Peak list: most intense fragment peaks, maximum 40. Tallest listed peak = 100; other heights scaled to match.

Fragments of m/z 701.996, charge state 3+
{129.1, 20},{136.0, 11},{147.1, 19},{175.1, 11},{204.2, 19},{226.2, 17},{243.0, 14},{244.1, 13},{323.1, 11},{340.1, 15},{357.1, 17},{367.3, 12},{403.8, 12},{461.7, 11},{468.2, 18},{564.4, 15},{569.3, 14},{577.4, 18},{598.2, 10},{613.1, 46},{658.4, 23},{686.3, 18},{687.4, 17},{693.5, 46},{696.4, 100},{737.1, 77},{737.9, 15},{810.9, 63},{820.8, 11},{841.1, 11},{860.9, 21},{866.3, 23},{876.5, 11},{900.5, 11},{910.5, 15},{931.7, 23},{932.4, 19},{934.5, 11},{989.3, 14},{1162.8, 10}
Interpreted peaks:
ion	m/z
y1	147.1
y2	204.2
y3	367.3
y7	910.5
y9++	569.3
y10++	613.1
y11++	686.3
y12++	737.1
y15++	931.7
b2	243.0
b3	357.1
b10++	598.2
y1-H2O	129.1
b2-NH3	226.2
b3-NH3	340.1
b4-NH3	468.2
precursor-H2O+++	696.4
imm. Y	136.0
Top candidate: QNNQFTFSNIEREEYGK
Confidence: 0.99
Could also be: none found
Monoisotopic mass: 2102.9657 Da; Explained intensity: 54%; From protein: FACT complex subunit SSRP1 (ssrp1a, F1QEB4); Protein positions: 398-414; Species: Danio rerio; Measured neutral mass: 2102.966 Da; Order not fixed by the main ion series: Q1-N2, Q4-F5, N9-I10, E11-E14

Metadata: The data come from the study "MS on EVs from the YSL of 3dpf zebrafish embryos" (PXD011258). The sample was sourced from Danio rerio. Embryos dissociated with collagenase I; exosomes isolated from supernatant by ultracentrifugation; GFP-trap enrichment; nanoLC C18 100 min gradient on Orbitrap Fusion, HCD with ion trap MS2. Conditions of this sample: material: extracellular vesicles. enzyme=trypsin. The spectra come from LTQ Orbitrap, and fragmentation was by HCD. Expect fragment mass errors of up to 0.5 m/z.